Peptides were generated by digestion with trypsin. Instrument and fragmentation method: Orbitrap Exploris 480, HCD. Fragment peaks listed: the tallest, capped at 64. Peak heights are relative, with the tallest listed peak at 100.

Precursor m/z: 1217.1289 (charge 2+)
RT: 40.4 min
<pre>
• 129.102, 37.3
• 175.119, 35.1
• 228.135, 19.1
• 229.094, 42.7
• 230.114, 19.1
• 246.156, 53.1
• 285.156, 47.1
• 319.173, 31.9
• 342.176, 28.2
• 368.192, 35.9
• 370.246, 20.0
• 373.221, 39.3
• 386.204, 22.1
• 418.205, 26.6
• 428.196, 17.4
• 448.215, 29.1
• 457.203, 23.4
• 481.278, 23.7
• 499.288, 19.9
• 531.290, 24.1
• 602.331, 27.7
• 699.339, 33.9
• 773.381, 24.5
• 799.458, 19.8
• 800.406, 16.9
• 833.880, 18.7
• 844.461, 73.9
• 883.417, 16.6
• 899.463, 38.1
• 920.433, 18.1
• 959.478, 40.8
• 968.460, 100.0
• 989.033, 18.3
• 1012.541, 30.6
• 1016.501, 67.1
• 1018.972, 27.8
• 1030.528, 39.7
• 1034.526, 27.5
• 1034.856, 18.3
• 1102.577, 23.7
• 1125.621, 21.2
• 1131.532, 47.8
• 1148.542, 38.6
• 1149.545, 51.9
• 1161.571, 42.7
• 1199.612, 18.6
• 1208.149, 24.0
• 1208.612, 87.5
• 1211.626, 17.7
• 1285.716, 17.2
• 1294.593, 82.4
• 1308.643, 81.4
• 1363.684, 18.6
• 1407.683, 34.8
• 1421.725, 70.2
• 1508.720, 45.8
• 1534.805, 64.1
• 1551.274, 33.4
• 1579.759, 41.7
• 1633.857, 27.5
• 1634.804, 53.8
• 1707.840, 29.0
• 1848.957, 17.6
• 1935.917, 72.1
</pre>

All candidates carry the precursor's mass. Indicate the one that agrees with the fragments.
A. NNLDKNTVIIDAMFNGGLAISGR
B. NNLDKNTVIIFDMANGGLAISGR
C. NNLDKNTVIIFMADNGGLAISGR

C, i.e. NNLDKNTVIIFMADNGGLAISGR. b and y ions matched in the spectrum: 16 for A, 17 for B and 19 for C.

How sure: 0.99
Labelled peaks: y1 at 175.12, y3 at 319.17, y9 at 844.46, y10 at 959.48, y11 at 1030.53, y12 at 1161.57, y13 at 1308.64, y14 at 1421.73, y15 at 1534.81, y16 at 1633.86, y18 at 1848.96, y19^2 at 989.03, b2 at 229.09, b3 at 342.18, b4 at 457.20, b6 at 699.34, b8 at 899.46, b9 at 1012.54, b10 at 1125.62, precursor-NH3^2 at 1208.61
Probable second peptide in the scan: INGLTPMGAATLYDGDEIALGDAR [z=2] - b2 at 228.14, y2 at 246.16, b3 at 285.16, y4 at 418.21, b5 at 499.29, y5 at 531.29, y10 at 1016.50, y11 at 1131.53, y12 at 1294.59, y13 at 1407.68, y14 at 1508.72, y15 at 1579.76, y19 at 1935.92